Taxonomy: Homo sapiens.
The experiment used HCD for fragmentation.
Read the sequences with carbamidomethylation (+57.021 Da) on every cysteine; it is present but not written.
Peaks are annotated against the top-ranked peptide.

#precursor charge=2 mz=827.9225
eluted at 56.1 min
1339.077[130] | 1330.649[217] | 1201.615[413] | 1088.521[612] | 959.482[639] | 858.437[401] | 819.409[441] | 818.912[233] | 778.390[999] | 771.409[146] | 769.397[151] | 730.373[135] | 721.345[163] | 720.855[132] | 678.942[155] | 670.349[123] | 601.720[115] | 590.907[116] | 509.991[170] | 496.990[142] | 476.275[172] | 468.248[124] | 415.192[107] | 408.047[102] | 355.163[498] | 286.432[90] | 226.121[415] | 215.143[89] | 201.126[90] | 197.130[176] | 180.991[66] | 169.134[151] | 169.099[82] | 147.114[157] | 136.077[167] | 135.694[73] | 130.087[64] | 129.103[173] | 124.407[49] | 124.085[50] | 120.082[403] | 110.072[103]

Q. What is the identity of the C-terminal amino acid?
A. Lysine, i.e. K.

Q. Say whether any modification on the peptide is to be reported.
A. No, none.

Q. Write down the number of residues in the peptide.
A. Residue count: 15.

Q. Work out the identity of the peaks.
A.
y(1) +K: 147.114
y(4) +SLE: 476.275
y(6) +GH: 670.349
y(7) +T: 771.409
y(8) +S: 858.437
y(9) +T: 959.482
y(10) +E: 1088.521
y(11) +L: 1201.615
y(12) +E: 1330.649
y(14)++ +PQ: 778.390
b(2) +VP: 197.130
y(1)-H2O: 129.103
y(1)-NH3: 130.087
y(13)-H2O++: 720.855
y(13)-NH3++: 721.345
a(2): 169.134
precursor-H2O++: 818.912
precursor-NH3++: 819.409
SL internal: 201.126
PQ internal: 226.121
PQE internal: 355.163
PQEL internal: 468.248
immonium H: 110.072

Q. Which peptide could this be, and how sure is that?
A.
1. VPQELETSTGHSLEK - 99%

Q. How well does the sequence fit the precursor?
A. Error +5.7 ppm vs. calculated m/z 827.9178.

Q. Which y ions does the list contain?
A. y1, y4, y6, y7, y8, y9, y10, y11, y12 and y14.

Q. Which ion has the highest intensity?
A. The peak at m/z 778.390 is the ion y(14)++, which here means the last 14 residues (PQELETSTGHSLEK), charge 2+.